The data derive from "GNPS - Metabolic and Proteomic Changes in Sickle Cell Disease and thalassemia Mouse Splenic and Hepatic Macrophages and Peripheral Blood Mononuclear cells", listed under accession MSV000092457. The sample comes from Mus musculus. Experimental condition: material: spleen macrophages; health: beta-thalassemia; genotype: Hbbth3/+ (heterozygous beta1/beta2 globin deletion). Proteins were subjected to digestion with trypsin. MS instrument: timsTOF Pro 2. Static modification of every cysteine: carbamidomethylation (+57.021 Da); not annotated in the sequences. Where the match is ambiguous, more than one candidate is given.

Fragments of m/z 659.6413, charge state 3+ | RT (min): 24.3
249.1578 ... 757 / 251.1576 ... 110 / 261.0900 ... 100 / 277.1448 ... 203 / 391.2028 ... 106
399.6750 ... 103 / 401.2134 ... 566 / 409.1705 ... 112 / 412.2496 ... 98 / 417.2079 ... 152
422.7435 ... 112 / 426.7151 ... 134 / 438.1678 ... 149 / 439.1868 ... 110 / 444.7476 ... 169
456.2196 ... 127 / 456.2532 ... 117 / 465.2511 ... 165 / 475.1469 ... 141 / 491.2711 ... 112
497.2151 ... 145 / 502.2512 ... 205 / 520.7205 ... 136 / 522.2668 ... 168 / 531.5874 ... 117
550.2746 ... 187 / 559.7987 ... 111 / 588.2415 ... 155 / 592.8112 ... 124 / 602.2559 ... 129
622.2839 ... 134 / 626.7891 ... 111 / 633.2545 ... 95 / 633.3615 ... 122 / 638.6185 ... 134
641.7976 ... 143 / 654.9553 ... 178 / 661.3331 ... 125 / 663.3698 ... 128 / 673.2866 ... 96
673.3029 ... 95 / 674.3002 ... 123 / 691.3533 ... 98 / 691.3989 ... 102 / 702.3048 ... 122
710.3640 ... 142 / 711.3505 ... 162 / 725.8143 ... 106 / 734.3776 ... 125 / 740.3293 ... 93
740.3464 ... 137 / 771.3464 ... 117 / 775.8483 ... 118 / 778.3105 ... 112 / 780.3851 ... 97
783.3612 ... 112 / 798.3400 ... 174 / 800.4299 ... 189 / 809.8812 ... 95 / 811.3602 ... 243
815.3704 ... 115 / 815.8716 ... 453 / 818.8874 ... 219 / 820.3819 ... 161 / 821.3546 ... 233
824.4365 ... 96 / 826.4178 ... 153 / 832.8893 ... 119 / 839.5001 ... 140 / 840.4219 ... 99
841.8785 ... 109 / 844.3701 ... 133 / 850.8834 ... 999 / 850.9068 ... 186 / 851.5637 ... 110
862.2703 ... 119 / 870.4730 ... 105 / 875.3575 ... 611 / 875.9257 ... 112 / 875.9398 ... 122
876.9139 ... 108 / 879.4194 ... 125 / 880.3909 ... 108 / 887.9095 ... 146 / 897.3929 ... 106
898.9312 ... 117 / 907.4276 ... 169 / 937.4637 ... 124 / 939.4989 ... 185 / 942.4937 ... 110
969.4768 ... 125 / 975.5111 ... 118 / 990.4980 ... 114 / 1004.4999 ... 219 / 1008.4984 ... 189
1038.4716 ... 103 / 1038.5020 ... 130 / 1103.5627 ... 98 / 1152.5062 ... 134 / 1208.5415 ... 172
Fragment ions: {"401.2134": "y3", "778.3105": "y6", "875.3575": "y7", "1208.5415": "y10", "673.3029": "y11(2+)", "815.3704": "y14(2+)", "850.8834": "y15(2+)", "907.4276": "y16(2+)", "826.4178": "b8", "939.4989": "b9", "811.3602": "y7-64", "818.8874": "y15-64(2+)", "841.8785": "y15-18(2+)", "898.9312": "y16-17(2+)", "249.1578": "a2", "475.1469": "internal PDM(ox)D"}
Suggested sequence: YIANLGHGLYPDM(ox)DPER, 0.99
Theoretical neutral mass: 1975.9098 Da
Bond coverage: 10 of 16
Protein's organism: Mus musculus
Observed mass: 1975.902 Da